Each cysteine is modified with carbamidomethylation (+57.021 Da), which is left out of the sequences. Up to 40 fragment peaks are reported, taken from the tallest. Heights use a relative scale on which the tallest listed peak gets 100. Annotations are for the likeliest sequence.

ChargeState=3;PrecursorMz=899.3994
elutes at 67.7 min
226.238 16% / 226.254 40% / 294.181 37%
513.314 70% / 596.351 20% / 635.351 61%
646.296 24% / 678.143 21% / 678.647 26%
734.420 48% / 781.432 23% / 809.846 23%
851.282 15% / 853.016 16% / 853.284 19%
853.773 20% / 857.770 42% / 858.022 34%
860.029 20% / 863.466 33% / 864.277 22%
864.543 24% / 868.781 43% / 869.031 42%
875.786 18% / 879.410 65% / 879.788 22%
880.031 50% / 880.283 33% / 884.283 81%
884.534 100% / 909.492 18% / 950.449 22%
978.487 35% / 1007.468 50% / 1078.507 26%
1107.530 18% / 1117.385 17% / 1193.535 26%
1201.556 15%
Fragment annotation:
513.314 → y4
879.410 → y7
950.449 → y8
1007.468 → y9
1078.507 → y10
1193.535 → y11
646.296 → b6
1201.556 → b11
809.846 → b15++
596.351 → y5-H3PO4
781.432 → y7-H3PO4
909.492 → y9-H3PO4
What it could be:
* NAHPPEPETLDGNMDAGAGQT(ph)PQLR (high)
Chemical formula: C108H171N34O43PS
Monoisotopic mass: 2695.1698 Da
Precursor error: +2.5 ppm
Matched intensity: 29%
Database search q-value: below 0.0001
Measured neutral mass: 2695.176 Da

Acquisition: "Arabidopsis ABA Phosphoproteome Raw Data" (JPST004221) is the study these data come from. Sample species: Arabidopsis thaliana. Sample conditions: strain: Col-0; genotype: wild type; material: shoot; treatment: abscisic acid (ABA); dose: 50 µM; time: 90 min; extract: phosphopeptide enrichment (HAMMOC). Protease used: trypsin. How were the spectra acquired? On Q Exactive, using HCD.